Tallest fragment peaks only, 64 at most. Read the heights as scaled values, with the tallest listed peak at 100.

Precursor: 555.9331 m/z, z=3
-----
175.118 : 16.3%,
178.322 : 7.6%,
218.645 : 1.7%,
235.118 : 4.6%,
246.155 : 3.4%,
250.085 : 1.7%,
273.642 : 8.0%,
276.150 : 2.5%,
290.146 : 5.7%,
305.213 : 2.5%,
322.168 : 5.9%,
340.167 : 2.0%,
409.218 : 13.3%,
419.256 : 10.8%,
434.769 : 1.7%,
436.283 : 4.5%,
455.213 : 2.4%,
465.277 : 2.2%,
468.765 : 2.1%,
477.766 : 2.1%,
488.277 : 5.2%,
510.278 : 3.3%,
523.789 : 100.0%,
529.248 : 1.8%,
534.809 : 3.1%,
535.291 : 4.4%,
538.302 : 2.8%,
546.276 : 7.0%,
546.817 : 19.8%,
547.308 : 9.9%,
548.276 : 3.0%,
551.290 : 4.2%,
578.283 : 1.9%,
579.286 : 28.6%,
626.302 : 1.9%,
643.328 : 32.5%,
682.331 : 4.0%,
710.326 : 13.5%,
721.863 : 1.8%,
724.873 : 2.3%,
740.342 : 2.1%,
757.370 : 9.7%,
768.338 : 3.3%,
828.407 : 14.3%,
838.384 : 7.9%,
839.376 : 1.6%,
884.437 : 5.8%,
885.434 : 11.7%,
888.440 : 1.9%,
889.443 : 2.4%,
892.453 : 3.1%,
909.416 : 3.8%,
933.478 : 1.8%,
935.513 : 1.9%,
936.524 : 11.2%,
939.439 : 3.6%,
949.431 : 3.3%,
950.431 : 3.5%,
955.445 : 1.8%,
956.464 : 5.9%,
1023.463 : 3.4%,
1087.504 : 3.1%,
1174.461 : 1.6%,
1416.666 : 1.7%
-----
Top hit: (tmtpro)-NC(cam)MQANPHYAR, 99%
Modifications: a TMTpro tag on the N-terminus and carbamidomethylation on C2 | Molecular formula: C63[13C]7H109N21[15N]2O20S2 | Calculated mass: 1664.7836 Da | Precursor mass error: -3.7 ppm | Explained intensity: 46% | Bond coverage: 10 of 10 | Species: Homo sapiens
Interpreted peaks: 175.12: y1, 235.12: int. PH, 246.16: y2, 273.64: y4 2+, 305.21: tag ion, 322.17: y5 2+, 409.22: y3, 419.26: b1, 529.25: y4-NH3, 546.28: y4, 551.29: a2, 579.29: b2, 626.30: y5-NH3, 643.33: y5, 682.33: a3, 710.33: b3, 740.34: y6-NH3, 757.37: y6, 828.41: y7, 838.38: b4, 909.42: b5, 939.44: y8-NH3, 956.46: y8, 1023.46: b6, 1087.50: y9

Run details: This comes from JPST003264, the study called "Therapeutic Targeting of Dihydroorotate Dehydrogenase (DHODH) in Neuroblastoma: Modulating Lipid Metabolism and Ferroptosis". Sample organism: Homo sapiens. Sample conditions: strain: SK-N-BE(2)C; material: cells; medium: DMEM with 10% fetal bovine serum; mixed conditions: Regorafenib vs DMSO vehicle, DHODH shRNA knockdown vs LacZ control; fraction: fraction 7. Digest: trypsin. Run on Orbitrap Fusion Lumos, fragmented with HCD.